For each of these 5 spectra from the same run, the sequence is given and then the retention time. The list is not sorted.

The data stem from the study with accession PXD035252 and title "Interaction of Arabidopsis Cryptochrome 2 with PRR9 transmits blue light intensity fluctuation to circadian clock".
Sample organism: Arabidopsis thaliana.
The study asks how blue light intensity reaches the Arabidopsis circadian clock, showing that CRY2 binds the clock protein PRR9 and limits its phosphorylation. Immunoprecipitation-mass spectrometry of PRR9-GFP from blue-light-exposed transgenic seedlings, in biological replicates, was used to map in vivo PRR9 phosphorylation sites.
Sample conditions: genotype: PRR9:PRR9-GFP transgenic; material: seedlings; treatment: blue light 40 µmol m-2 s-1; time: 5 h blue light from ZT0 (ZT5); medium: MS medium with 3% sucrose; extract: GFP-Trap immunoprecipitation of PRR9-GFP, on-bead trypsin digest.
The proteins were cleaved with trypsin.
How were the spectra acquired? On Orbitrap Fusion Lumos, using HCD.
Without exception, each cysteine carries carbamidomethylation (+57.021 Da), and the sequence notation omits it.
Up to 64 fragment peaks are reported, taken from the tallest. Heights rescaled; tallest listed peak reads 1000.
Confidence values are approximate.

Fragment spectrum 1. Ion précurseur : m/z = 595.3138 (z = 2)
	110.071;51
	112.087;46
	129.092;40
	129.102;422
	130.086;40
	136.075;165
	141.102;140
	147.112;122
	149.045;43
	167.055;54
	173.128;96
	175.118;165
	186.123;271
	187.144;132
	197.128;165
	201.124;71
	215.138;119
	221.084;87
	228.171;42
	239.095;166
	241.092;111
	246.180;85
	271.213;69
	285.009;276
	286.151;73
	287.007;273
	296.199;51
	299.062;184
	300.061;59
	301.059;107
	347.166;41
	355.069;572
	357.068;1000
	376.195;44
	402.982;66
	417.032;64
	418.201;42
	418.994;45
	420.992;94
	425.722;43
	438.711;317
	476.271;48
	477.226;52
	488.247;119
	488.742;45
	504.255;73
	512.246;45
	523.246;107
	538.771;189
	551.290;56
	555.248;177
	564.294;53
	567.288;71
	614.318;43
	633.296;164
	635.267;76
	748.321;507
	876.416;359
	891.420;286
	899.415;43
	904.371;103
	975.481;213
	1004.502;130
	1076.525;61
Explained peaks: y1 +R = 175.12, y3 +NS = 376.20, y4 +Q = 504.26, y5 +E = 633.30, y6 +D = 748.32, y7 +K = 876.42, y7(2+) = 438.71, y8 +V = 975.48, y8(2+) = 488.25, y9 +T = 1076.53, y9(2+) = 538.77, b2 +IT = 215.14, b2-18 = 197.13, b3-18 = 296.20, a2 = 187.14, immonium R-17 = 112.09
Peptide: ITVKDEQNSR (confidence 99%)
RT: 35.6 min

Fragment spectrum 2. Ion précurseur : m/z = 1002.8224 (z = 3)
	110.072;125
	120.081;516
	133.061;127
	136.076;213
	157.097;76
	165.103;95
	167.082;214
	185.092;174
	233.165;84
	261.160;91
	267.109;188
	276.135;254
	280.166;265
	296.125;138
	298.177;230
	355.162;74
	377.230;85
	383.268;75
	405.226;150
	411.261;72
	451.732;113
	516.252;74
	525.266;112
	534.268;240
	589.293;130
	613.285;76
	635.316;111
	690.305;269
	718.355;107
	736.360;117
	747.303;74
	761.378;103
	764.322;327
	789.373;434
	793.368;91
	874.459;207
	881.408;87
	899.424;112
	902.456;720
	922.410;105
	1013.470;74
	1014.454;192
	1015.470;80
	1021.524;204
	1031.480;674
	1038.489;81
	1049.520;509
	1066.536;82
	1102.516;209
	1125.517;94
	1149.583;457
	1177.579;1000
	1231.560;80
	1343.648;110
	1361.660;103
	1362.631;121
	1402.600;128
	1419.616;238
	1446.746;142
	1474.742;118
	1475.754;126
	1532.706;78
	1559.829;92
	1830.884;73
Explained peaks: y1 +N = 133.06, y2 +Y = 296.13, y6 = 764.32, y9 +PGI = 1031.48, y10 +A = 1102.52, y11 +E = 1231.56, y13 +GM = 1419.62, y14 +I = 1532.71, b5 = 690.31, b6 +V = 789.37, b7 +L = 902.46, b7(2+) = 451.73, b8 +F = 1049.52, b8(2+) = 525.27, b9 +Q = 1177.58, b9(2+) = 589.29, b11 +PS = 1361.66, b12 +L = 1474.74, y6-17 = 747.30, y9-18 = 1013.47, y9-17 = 1014.45, y13-17 = 1402.60, b11-18 = 1343.65, a6 = 761.38, a7 = 874.46, a8 = 1021.52, a9 = 1149.58, internal PS-28 = 157.10, internal PS-18 = 167.08, internal PS = 185.09, internal LF-28 = 233.17, internal LF = 261.16, internal HE = 267.11, internal FQ = 276.14, internal PSL-18 = 280.17, internal PSL = 298.18, internal EAPG = 355.16, internal PGIH = 405.23, internal PSLI = 411.26, internal PGIHE = 534.27, internal PGIHET = 635.32, immonium H = 110.07, immonium F = 120.08, immonium Y = 136.08, b12 M+1 = 1475.75
Peptide: FRCPEVLFQPSLIGMEAPGIHETTYN (confidence 99%)
RT: 89.5 min

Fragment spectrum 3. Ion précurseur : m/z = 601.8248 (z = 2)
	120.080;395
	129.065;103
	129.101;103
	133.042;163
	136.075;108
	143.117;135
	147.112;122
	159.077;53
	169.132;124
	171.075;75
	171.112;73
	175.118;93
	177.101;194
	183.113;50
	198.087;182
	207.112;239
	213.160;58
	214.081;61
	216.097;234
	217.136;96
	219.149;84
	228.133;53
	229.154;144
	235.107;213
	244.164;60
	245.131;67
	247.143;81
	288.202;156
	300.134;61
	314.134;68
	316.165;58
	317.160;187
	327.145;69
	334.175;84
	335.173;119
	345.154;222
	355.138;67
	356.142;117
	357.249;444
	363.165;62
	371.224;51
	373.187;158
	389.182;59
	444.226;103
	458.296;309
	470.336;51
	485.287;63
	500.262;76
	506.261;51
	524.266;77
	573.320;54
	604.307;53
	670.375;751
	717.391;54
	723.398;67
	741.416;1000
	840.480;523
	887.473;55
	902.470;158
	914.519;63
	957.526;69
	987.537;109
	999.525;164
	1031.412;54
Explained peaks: y1 +K = 147.11, y3 +PL = 357.25, y4 +T = 458.30, y5 +D = 573.32, y6 +P = 670.38, y7 +A = 741.42, y8 +V = 840.48, y9 +F = 987.54, b2 +GA = 129.07, b3 +S = 216.10, b4 +F = 363.17, y1-18 = 129.10, y7-18 = 723.40, b3-18 = 198.09, b4-18 = 345.15, b5-18 = 444.23, a4 = 335.17, internal VA-28 = 143.12, internal AS = 159.08, internal VA = 171.11, internal SF-28 = 207.11, internal FV-28 = 219.15, internal SF = 235.11, internal FV = 247.14, internal PDT = 314.13, internal SFV-18 = 316.17, internal SFV = 334.18, internal PDTPL = 524.27, immonium F = 120.08
Peptide: GASFVAPDTPLK (confidence 99%)
RT: 61.7 min

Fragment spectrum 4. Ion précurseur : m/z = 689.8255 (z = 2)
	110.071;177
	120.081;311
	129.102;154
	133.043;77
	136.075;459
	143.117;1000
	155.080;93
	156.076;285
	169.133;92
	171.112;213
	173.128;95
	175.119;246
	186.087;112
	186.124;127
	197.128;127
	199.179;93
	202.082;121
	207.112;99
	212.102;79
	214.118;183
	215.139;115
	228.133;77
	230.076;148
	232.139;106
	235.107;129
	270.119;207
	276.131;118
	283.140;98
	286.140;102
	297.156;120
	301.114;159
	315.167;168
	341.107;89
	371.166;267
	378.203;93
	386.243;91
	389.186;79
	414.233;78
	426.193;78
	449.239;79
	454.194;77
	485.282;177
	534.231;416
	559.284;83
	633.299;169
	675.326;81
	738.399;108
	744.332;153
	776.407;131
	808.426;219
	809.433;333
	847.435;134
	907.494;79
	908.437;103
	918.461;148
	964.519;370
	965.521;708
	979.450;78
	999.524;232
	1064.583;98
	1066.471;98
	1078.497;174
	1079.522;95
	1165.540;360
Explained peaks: y1 +H = 156.08, y2 +N = 270.12, y3 +T = 371.17, y4 +Y = 534.23, y5 +V = 633.30, y8 +AFQ = 979.45, b2 +GI = 171.11, b3 +D = 286.14, y6-17 = 744.33, b5-17 = 454.19, a2 = 143.12, internal DNA = 301.11, immonium H = 110.07, immonium F = 120.08, immonium Y = 136.08
Peptide: GIDNAFQVYTNH (confidence 99%)
RT: 73.1 min

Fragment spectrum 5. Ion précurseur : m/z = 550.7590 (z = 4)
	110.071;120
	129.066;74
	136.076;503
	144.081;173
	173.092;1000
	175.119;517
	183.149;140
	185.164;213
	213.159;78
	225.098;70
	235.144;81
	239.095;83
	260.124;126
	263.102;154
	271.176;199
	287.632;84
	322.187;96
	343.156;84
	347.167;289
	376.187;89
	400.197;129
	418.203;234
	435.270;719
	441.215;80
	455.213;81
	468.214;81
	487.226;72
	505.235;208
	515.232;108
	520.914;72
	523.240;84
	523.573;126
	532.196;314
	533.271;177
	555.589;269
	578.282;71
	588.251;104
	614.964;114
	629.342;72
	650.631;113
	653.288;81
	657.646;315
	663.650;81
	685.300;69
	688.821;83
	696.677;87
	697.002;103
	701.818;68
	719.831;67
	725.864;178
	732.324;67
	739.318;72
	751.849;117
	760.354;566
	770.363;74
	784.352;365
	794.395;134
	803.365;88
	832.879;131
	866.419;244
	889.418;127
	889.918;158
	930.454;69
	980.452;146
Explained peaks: y2 +PG = 173.09, y3 +S = 260.12, b3 +VYH = 400.20, b4 +S = 487.23, b6 +HD = 739.32, b8(2+) +GL = 455.21, b9 +A = 980.45, b13(2+) = 719.83, b14(2+) +E = 784.35, b14(3+) = 523.24, b15(2+) +P = 832.88, b15(3+) = 555.59, b16(2+) +I = 889.42, a2 = 235.14, internal PHSHE = 588.25, internal PHSHEP = 685.30, immonium H = 110.07, immonium Y = 136.08, b14(3+) M+1 = 523.57, b16(2+) M+1 = 889.92
Peptide: VYHSHDGLAPHSHEPIYSPG (confidence 99%)
RT: 37.9 min